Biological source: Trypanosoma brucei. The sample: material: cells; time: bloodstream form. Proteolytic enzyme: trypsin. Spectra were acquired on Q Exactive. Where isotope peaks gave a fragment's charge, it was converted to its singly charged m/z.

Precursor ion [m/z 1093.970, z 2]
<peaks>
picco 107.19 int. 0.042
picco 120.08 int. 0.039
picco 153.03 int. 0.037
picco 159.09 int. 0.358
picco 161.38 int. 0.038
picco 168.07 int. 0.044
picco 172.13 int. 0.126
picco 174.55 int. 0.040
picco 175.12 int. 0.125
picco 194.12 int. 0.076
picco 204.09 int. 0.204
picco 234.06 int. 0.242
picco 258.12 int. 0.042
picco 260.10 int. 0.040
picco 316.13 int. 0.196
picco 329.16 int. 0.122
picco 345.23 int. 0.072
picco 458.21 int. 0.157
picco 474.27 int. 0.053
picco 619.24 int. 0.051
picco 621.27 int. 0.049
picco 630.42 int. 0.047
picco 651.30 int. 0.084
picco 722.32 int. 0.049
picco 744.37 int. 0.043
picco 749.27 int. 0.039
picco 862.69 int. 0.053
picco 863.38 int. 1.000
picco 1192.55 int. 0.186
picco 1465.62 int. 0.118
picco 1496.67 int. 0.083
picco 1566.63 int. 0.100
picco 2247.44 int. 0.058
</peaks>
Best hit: AAWEYTSDAVTEPDNSSTDK
Conf.: 0.90
Mods: none
Elemental formula: C92H135N23O39
Theoretical neutral mass: 2185.9288 Da
Bonds covered: 7 of 19
Protein match: Signal peptide peptidase, putative (Tb03.48K5.650, Q582P4)
Protein positions: 285-304
Assignments:
m/z 159.09: imm W
m/z 258.12: int(AW)
m/z 316.13: int(WE)
m/z 329.16: b3
m/z 458.21: b4
m/z 621.27: b5
m/z 651.30: y6
m/z 722.32: b6
m/z 863.38: y8
m/z 1192.55: y11
m/z 1465.62: y14